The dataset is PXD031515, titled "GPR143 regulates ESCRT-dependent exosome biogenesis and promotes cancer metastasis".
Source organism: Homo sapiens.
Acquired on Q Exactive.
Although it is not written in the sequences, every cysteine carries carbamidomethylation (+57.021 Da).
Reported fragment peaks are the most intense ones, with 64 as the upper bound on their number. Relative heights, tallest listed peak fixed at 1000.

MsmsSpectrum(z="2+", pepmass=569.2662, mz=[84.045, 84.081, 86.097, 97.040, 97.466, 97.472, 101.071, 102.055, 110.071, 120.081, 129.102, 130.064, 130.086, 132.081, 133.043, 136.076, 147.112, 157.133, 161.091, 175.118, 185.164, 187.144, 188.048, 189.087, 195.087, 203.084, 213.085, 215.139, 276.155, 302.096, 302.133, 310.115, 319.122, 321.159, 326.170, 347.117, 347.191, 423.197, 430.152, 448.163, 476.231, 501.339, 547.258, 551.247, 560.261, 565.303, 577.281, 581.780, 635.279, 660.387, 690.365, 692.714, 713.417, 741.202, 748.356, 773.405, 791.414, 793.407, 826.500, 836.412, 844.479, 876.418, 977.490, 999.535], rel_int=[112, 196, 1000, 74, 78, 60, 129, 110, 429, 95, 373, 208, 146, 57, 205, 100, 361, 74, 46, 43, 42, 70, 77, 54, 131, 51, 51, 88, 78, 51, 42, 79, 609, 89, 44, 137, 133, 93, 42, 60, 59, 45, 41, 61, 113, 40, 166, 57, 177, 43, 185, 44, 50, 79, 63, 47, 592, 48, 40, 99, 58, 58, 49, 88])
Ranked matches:
1) CWTLTEAEK	99%
Modifications: only the fixed ones; Monoisotopic mass: 1136.5172 Da; Precursor mass error: +0.6 ppm; Matched intensity: 60%; Protein match: Cell cycle progression protein 1 (CCPG1, Q9ULG6); Position in protein: 285-293; Organism: Homo sapiens; Neutral mass: 1136.518 Da; Order not shown by the fragments: none
Assigned peaks: imm. E-H2O (84.045) | imm. K-NH3 (84.081) | imm. L/I (86.097) | imm. E (102.055) | y1-H2O+ (129.102) | y1-NH3+ (130.086) | a1+ (133.043) | y1+ (147.112) | int TL-CO (187.144) | int TL (215.139) | y2+ (276.155) | int TEA (302.133) | a2+ (319.122) | b2+ (347.117) | y3+ (347.191) | b3-H2O+ (430.152) | b3+ (448.163) | y4+ (476.231) | parent-H2O++ (560.261) | y5+ (577.281) | y6+ (690.365) | y7-H2O+ (773.405) | y7+ (791.414) | y8+ (977.490)